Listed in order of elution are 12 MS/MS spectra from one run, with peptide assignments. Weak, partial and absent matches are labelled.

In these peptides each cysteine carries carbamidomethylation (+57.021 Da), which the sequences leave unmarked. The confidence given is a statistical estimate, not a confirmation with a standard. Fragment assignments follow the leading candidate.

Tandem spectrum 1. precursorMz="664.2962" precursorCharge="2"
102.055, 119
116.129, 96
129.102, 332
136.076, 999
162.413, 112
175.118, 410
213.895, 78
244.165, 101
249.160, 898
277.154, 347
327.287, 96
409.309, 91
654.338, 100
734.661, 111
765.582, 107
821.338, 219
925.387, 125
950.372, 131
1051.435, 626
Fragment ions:
| m/z | ion |
|---|---|
| 136.076 | immonium Y |
| 249.160 | a2 |
| 1051.435 | y9 |
| 175.118 | y1 |
| 277.154 | b2 |
| 821.338 | y7 |
| 950.372 | y8 |
| 102.055 | immonium E |
Best hit: YLTEEEMAADR, 90%

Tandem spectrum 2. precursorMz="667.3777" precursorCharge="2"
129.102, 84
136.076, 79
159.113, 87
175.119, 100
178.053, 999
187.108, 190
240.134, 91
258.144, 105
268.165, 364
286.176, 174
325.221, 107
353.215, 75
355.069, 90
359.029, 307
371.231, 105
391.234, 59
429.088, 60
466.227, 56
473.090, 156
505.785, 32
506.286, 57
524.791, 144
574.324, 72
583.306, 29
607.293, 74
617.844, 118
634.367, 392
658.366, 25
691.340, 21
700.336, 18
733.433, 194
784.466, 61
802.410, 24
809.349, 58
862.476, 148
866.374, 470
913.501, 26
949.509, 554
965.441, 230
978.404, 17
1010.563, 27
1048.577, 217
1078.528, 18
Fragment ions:
| m/z | ion |
|---|---|
| 949.509 | y8 |
| 634.367 | y5 |
| 268.165 | b3-18 |
| 1048.577 | y9 |
| 733.433 | y6 |
| 187.108 | b2 |
| 286.176 | b3 |
| 862.476 | y7 |
| 524.791 | y9(2+) |
| 617.844 | y11(2+) |
| 175.119 | y1 |
| 159.113 | a2 |
| 574.324 | y10(2+) |
| 583.306 | b6-18 |
| 658.366 | p-18(2+) |
Best hit: VSVVSEVPFSKR, 99%

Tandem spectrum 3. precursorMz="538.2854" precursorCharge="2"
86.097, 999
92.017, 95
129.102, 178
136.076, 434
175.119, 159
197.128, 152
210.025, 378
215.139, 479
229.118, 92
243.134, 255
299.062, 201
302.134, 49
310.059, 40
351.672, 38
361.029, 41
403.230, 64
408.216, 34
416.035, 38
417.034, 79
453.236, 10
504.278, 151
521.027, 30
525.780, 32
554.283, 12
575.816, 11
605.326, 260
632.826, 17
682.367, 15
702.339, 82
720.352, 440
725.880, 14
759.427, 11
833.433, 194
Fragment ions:
| m/z | ion |
|---|---|
| 86.097 | immonium L/I |
| 215.139 | a2 |
| 720.352 | y6 |
| 605.326 | y5 |
| 243.134 | b2 |
| 833.433 | y7 |
| 175.119 | y1 |
| 504.278 | y4 |
| 229.118 | internal ID |
| 702.339 | y6-18 |
| 403.230 | y3 |
| 351.672 | y6-18(2+) |
| 408.216 | y7-18(2+) |
| 554.283 | b5-18 |
| 453.236 | b4-18 |
Best hit: ELIDTTLDR, 55% / EIIDTTLDR, 40%
These differ only by I and L, which have the same mass.

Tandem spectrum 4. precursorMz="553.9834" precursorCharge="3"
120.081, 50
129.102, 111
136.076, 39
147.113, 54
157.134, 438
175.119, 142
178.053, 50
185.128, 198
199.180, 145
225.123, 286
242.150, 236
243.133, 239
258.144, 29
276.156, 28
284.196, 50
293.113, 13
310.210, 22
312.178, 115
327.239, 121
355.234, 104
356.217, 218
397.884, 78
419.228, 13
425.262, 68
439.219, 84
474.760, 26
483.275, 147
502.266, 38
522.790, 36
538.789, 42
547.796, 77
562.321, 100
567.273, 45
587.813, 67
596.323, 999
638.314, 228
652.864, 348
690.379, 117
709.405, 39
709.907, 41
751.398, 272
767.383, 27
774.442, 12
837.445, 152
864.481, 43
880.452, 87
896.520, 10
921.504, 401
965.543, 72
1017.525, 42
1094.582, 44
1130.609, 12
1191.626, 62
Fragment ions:
| m/z | ion |
|---|---|
| 596.323 | y9(2+) |
| 652.864 | y10(2+) |
| 225.123 | b2-18 |
| 243.133 | b2 |
| 356.217 | b3 |
| 837.445 | y6 |
| 483.275 | y7(2+) |
| 175.119 | y1 |
| 690.379 | y5 |
| 312.178 | y2 |
| 562.321 | y4 |
| 547.796 | y8(2+) |
| 965.543 | y7 |
| 425.262 | y3 |
| 587.813 | y9-17(2+) |
| 120.081 | immonium F |
| 1094.582 | y8 |
| 538.789 | y8-18(2+) |
| 709.907 | y11(2+) 13C |
| 709.405 | y11(2+) |
| 502.266 | internal PEKF |
| 258.144 | internal EK |
| 767.383 | internal PEKFQH |
| 474.760 | y7-17(2+) |
| 419.228 | y6(2+) |
Best hit: (ac)-SLIIPEKFQHIHR, 99%

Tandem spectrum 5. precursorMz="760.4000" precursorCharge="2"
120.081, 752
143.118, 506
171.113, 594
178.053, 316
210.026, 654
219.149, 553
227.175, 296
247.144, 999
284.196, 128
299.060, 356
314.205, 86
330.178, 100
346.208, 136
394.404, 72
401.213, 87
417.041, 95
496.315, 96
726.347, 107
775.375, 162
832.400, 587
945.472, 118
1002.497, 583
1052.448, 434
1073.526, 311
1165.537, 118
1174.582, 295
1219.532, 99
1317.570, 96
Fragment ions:
| m/z | ion |
|---|---|
| 247.144 | b2 |
| 120.081 | immonium F |
| 171.113 | internal GL |
| 832.400 | y9 |
| 1002.497 | y11 |
| 219.149 | a2 |
| 143.118 | internal GL-28 |
| 1073.526 | y12 |
| 1174.582 | y13 |
| 775.375 | y8 |
| 346.208 | b3 |
| 945.472 | y10 |
Best hit: VFVTAGLGGMSGAQPK, 90%

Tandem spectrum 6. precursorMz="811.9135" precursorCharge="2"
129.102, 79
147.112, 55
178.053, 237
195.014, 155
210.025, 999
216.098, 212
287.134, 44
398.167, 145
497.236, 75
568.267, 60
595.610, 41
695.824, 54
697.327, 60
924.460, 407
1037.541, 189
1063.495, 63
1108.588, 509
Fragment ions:
| m/z | ion |
|---|---|
| 1108.588 | y10 |
| 924.460 | y8 |
| 216.098 | internal SQ |
| 1037.541 | y9 |
| 398.167 | b4-18 |
| 129.102 | y1-18 |
| 497.236 | b5-18 |
| 568.267 | b6-18 |
| 697.327 | y6 |
| 147.112 | y1 |
| 287.134 | internal ASQ |
Best hit: EASQVAILNANYMAK, 90%

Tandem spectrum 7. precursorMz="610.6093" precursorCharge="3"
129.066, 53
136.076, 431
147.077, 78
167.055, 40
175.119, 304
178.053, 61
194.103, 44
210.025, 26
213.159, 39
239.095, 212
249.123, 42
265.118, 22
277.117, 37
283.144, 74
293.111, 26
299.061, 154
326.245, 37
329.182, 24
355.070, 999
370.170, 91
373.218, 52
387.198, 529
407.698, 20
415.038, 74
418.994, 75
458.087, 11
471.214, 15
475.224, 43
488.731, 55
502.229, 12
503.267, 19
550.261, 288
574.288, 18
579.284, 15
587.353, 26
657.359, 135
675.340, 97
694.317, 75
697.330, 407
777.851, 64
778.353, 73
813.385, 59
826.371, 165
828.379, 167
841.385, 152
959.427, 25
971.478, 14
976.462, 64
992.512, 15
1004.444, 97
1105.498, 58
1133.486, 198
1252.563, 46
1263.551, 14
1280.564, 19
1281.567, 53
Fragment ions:
| m/z | ion |
|---|---|
| 387.198 | y3 |
| 136.076 | immonium Y |
| 697.330 | y5 |
| 175.119 | y1 |
| 550.261 | y4 |
| 1133.486 | b9 |
| 828.379 | y12(2+) |
| 826.371 | y6 |
| 841.385 | b7 |
| 1004.444 | b8 |
| 370.170 | y3-17 |
| 147.077 | a2 |
| 694.317 | b6 |
| 778.353 | y11(2+) 13C |
| 777.851 | y11(2+) |
| 813.385 | a7 |
| 1105.498 | a9 |
| 1252.563 | a10 |
| 194.103 | y3(2+) |
| 249.123 | internal TF |
| 277.117 | internal EF |
| 293.111 | internal YE |
| 265.118 | internal YE-28 |
| 1280.564 | b10 |
| 579.284 | b5 |
Best hit: SSTFRDFYEFYPDR, 99%

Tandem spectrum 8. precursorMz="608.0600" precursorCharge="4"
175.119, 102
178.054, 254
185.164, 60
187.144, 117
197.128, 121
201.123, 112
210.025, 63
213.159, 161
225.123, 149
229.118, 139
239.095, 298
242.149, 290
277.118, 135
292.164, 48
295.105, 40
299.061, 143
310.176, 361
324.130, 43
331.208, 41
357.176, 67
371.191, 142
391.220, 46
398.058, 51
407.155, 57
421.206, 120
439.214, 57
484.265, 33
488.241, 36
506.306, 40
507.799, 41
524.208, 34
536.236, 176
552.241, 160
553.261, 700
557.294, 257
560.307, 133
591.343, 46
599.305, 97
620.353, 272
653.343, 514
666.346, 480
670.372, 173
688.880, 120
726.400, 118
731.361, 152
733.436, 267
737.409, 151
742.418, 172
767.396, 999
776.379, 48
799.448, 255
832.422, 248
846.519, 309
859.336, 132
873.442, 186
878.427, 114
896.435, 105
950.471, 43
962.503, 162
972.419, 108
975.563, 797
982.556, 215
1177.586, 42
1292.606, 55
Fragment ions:
| m/z | ion |
|---|---|
| 767.396 | y6 |
| 553.261 | y4 |
| 653.343 | b12(2+) |
| 666.346 | y5 |
| 310.176 | y2 |
| 242.149 | internal IQ |
| 557.294 | b5 |
| 982.556 | b9 |
| 873.442 | b16-18(2+) |
| 536.236 | y4-17 |
| 670.372 | b6 |
| 371.191 | internal EIQ |
| 229.118 | internal DL |
| 560.307 | b10(2+) |
| 421.206 | y3-18 |
| 878.427 | y7-18 |
| 201.123 | internal DL-28 |
| 896.435 | y7 |
| 357.176 | internal LNE |
| 407.155 | internal NEY |
| 439.214 | y3 |
| 1292.606 | y11-18 |
| 292.164 | y2-18 |
| 324.130 | internal HAD |
Best hit: KLEGEIQAIHADLDETLNEYK, 99%

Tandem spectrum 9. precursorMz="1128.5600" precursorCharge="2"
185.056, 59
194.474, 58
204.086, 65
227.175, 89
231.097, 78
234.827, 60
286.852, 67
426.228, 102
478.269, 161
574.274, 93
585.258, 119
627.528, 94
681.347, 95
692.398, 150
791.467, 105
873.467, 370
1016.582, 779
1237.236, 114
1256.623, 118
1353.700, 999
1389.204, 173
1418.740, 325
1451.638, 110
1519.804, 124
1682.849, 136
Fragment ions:
| m/z | ion |
|---|---|
| 1016.582 | y9 |
| 1418.740 | y12 |
| 478.269 | y4 |
| 692.398 | y6 |
| 1682.849 | y14 |
| 1519.804 | y13 |
| 791.467 | y7 |
| 574.274 | b5 |
| 231.097 | internal ET |
Best hit: LETTEYTCELPQVTISLMK, 90%

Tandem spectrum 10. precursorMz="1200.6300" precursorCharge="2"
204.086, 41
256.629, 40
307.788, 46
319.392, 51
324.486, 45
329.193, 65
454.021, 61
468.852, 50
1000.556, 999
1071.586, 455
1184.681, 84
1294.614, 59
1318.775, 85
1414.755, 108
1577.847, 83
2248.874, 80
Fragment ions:
| m/z | ion |
|---|---|
| 1000.556 | y9 |
| 1071.586 | y10 |
| 1414.755 | y13 |
| 1184.681 | y11 |
| 1577.847 | y14 |
| 329.193 | y3 |
Best hit: TVTSYVATYETLAPGQYLLGPR, 90%

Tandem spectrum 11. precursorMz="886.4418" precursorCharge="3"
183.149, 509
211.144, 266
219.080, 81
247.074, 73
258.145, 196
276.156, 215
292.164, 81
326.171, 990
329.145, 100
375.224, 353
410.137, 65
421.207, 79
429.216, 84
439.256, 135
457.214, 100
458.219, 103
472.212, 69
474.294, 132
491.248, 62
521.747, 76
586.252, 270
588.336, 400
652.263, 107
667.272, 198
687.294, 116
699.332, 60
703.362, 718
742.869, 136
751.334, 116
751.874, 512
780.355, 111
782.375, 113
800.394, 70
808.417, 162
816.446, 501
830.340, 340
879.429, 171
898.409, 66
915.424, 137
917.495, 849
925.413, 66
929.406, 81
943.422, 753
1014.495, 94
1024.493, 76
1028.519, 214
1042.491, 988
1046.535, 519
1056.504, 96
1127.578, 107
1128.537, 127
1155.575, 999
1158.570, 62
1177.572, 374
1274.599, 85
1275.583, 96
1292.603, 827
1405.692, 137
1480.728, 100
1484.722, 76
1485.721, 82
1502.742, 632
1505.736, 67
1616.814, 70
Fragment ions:
| m/z | ion |
|---|---|
| 1155.575 | b9 |
| 326.171 | internal PID |
| 1042.491 | b8 |
| 917.495 | y8 |
| 1292.603 | y11 |
| 943.422 | b7 |
| 703.362 | y6 |
| 1502.742 | y13 |
| 1046.535 | y9 |
| 751.874 | y13(2+) |
| 183.149 | internal LP-28 |
| 816.446 | y7 |
| 588.336 | y5 |
| 1177.572 | y10 |
| 375.224 | y3 |
| 830.340 | b6 |
| 586.252 | internal PIDME |
| 211.144 | internal LP |
| 276.156 | y2 |
| 1028.519 | y9-18 |
| 667.272 | b5 |
| 258.145 | y2-18 |
| 808.417 | y14(2+) |
| 915.424 | a7 |
| 1405.692 | y12 |
| 742.869 | y13-18(2+) |
| 439.256 | internal LPID |
| 474.294 | y4 |
| 1127.578 | a9 |
| 1480.728 | b12 |
| 329.145 | internal DNV |
| 457.214 | internal PIDM |
| 1275.583 | y11-17 |
| 1014.495 | a8 |
| 1274.599 | y11-18 |
| 1485.721 | y13-17 |
| 219.080 | internal MD-28 |
| 292.164 | b2 |
| 421.207 | b3 |
| 521.747 | b8(2+) |
| 1484.722 | y13-18 |
| 247.074 | internal MD |
| 472.212 | b7(2+) |
| 925.413 | b7-18 |
| 410.137 | internal MDY |
| 491.248 | internal DYIV |
Best hit: YKEMDYIVLPIDMETIDNVVEK, 99%

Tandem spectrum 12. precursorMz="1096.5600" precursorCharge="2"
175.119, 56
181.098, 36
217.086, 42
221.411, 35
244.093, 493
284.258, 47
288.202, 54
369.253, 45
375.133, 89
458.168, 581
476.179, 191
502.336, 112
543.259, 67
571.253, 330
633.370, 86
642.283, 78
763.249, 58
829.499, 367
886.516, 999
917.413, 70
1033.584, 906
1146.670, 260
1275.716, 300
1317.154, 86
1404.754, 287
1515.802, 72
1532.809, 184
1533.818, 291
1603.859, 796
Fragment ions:
| m/z | ion |
|---|---|
| 886.516 | y8 |
| 1033.584 | y9 |
| 1603.859 | y14 |
| 458.168 | b4-18 |
| 244.093 | b2 |
| 829.499 | y7 |
| 571.253 | b5-18 |
| 1275.716 | y11 |
| 1533.818 | y13 13C |
| 1404.754 | y12 |
| 1146.670 | y10 |
| 476.179 | b4 |
| 1532.809 | y13 |
| 502.336 | y4 |
| 375.133 | b3 |
| 633.370 | y5 |
| 642.283 | b6-18 |
| 1515.802 | y13-17 |
| 917.413 | b8 |
| 175.119 | y1 |
| 288.202 | y2 |
Best hit: DQMTIAQEEIFGPVMTIIR, 99%

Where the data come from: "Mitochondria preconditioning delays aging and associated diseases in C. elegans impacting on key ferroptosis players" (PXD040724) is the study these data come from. Sample source (organism): Caenorhabditis elegans. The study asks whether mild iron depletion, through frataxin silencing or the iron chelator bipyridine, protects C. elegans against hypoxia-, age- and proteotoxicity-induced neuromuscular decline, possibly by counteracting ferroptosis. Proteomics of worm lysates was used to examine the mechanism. Recorded for this sample: material: whole worms; extract: tryptic digest of worm lysate. Digest: trypsin. Instrument for these spectra: Q Exactive.